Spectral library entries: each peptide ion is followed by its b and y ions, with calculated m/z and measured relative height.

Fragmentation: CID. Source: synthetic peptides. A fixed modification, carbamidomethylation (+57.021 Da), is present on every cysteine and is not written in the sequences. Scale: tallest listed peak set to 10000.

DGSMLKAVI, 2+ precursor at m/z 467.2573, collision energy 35
132.102 100 "y1"
173.056 100 "b2"
231.170 400 "y2"
260.088 400 "b3"
302.207 100 "y3"
352.176 400 "b7++"
381.233 300 "y7++"
391.128 500 "b4"
401.710 3401 "b8++"
409.744 1000 "y8++"
430.302 1000 "y4"
504.212 900 "b5"
543.386 1300 "y5"
632.307 400 "b6"
674.427 1000 "y6"
703.344 1400 "b7"
761.459 200 "y7"
802.413 10000 "b8"

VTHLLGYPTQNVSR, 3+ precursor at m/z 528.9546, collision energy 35
201.123 392 "b2"
262.151 980 "y2"
302.164 392 "y5++"
338.182 1177 "b3"
361.219 784 "y3"
392.721 4314 "b7++"
401.214 8037 "y7++"
441.248 1177 "b8++"
451.266 2354 "b4"
475.262 2744 "y4"
482.746 1372 "y8++"
491.771 1960 "b9++"
511.257 3137 "y9++"
555.801 784 "b10++"
564.350 2354 "b5"
567.799 196 "y10++"
603.321 2354 "y5"
612.822 588 "b11++"
621.372 1177 "b6"
662.356 1569 "b12++"
704.369 784 "y6"
705.872 392 "b13++"
784.435 10000 "b7"
801.421 1177 "y7"

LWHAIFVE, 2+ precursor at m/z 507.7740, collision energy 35
148.060 883 "y1"
247.129 3088 "y2"
300.171 147 "b2"
358.192 1177 "y6++"
384.713 588 "b6++"
394.197 2354 "y3"
434.247 2059 "b7++"
437.230 883 "b3"
451.232 883 "y7++"
578.318 147 "y5"
621.351 4412 "b5"
715.377 294 "y6"
768.419 4412 "b6"
867.488 10000 "b7"
901.457 294 "y7"

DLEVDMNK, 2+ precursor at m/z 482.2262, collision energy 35
147.113 233 "y1"
229.118 4070 "b2"
261.156 465 "y2"
358.161 3022 "b3"
368.171 1279 "y6++"
392.196 465 "y3"
424.713 698 "y7++"
457.229 1511 "b4"
507.223 2673 "y4"
572.256 465 "b5"
606.292 5933 "y5"
703.297 581 "b6"
735.334 10000 "y6"
817.340 349 "b7"

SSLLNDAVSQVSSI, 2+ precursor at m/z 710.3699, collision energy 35
219.134 200 "y2"
288.155 300 "b3"
306.166 600 "y3"
401.239 300 "b4"
405.234 700 "y4"
515.282 600 "b5"
533.293 900 "y5"
620.325 10000 "y6"
630.309 700 "b6"
701.346 5298 "b7"
719.393 400 "y7"
790.430 700 "y8"
800.415 7100 "b8"
887.447 700 "b9"
905.457 500 "y9"
1015.505 900 "b10"
1019.500 900 "y10"
1114.574 2000 "b11"
1132.584 300 "y11"
1201.606 800 "b12"
1288.638 400 "b13"

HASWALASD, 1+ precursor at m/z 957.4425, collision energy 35
476.235 100 "y5"
482.215 500 "b4"
553.252 2200 "b5"
662.314 600 "y6"
666.336 5698 "b6"
737.373 10000 "b7"
749.346 700 "y7"
820.384 200 "y8"
824.405 5498 "b8"

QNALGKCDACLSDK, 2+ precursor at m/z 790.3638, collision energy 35
243.109 300 "b2"
314.146 400 "b3"
349.172 500 "y3"
427.230 100 "b4"
444.206 200 "b8++"
462.256 300 "y4"
484.251 200 "b5"
559.740 200 "b10++"
577.252 300 "y10++"
612.346 200 "b6"
616.282 300 "b11++"
622.286 300 "y5"
633.794 400 "y11++"
659.798 300 "b12++"
669.313 1000 "y12++"
693.324 1600 "y6"
717.311 700 "b13++"
726.334 4099 "y13++"
772.377 10000 "b7"
808.351 500 "y7"
887.404 400 "b8"
958.441 200 "b9"
968.381 1400 "y8"
1096.476 500 "y9"
1118.472 100 "b10"
1153.498 1200 "y10"
1231.556 200 "b11"
1266.582 300 "y11"
1318.588 100 "b12"
1337.619 600 "y12"
1433.615 400 "b13"

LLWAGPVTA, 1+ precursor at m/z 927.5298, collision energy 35
387.224 2900 "y4"
413.255 400 "b3"
444.245 3799 "y5"
484.292 1100 "b4"
515.282 4399 "y6"
541.313 1899 "b5"
638.366 600 "b6"
701.362 7002 "y7"
737.434 7998 "b7"
814.446 200 "y8"
838.482 10000 "b8"